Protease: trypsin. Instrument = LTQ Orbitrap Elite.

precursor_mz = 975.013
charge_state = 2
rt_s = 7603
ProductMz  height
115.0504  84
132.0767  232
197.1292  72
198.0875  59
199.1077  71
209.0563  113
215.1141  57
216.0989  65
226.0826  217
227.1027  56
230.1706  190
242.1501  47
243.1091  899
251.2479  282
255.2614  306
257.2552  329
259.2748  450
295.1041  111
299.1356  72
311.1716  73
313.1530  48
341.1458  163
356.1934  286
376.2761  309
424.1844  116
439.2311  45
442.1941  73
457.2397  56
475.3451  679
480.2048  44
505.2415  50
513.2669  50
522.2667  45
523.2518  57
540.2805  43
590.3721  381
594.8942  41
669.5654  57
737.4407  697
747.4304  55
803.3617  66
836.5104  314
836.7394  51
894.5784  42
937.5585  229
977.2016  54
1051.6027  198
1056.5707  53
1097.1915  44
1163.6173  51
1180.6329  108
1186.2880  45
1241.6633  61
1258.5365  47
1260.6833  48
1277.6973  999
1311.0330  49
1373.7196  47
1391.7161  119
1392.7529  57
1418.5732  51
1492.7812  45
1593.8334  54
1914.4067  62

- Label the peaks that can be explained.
  int(TN-H2O): 198.0875
int(PE-CO): 199.1077
a2: 215.1141
int(TN): 216.0989
b2-NH3: 226.0826
int(PE): 227.1027
cleaved tag: 230.1706
int(QL): 242.1501
b2: 243.1091
int(TNP): 313.1530
int(NPE): 341.1458
b3: 356.1934
y1: 376.2761
b4-H2O: 439.2311
int(TNPE): 442.1941
b4: 457.2397
y2: 475.3451
b5-H2O: 540.2805
y3: 590.3721
y4: 737.4407
y5: 836.5104
y6: 937.5585
y7: 1051.6027
y8-NH3: 1163.6173
y8: 1180.6329
y9: 1277.6973
y10-H2O: 1373.7196
y11: 1492.7812
y12: 1593.8334

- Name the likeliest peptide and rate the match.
  #1 NQLTTNPENTVFDVK[TMT6plex]: 0.99